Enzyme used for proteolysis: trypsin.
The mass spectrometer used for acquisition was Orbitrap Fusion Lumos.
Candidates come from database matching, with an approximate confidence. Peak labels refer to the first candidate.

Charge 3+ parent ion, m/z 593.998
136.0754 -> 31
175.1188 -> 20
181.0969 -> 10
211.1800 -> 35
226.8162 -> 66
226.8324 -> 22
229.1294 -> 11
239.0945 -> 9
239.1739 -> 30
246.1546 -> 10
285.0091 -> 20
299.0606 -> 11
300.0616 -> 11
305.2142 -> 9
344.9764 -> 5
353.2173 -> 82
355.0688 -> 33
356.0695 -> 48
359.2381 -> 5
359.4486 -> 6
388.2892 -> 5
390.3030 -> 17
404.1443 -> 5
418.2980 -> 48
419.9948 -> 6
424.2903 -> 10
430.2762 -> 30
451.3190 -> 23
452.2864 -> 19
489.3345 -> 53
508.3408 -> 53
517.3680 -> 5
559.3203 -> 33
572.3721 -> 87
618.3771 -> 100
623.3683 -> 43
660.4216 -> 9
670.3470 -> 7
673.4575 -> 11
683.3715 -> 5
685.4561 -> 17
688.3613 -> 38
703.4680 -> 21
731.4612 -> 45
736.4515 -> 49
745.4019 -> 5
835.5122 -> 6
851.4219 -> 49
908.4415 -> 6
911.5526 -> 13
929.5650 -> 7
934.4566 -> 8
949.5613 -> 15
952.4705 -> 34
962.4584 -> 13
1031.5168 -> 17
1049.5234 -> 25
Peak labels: y1 at 175.1188, y2 at 246.1546, y3 at 359.2381, y4 at 430.2762, y5 at 559.3203, y6 at 688.3613, y7 at 851.4219, y8 at 952.4705, y9 at 1049.5234, b1 at 418.2980, b2 at 489.3345, b3 at 618.3771, b4 at 731.4612, b6 at 929.5650, y2-NH3 at 229.1294, y6-H2O at 670.3470, y8-H2O at 934.4566, y9-H2O at 1031.5168, b6-H2O at 911.5526, a1 at 390.3030, a4 at 703.4680, immonium Y at 136.0754, cleaved tag at 305.2142
Sequence: (+304.21)-LAT(+27.99)LPTYEEAIAR, probability 0.90
Modified residues: a TMTpro tag on the N-terminus and formylation on T3; Theoretical neutral mass: 1778.9739 Da; Share of listed intensity explained: 45%; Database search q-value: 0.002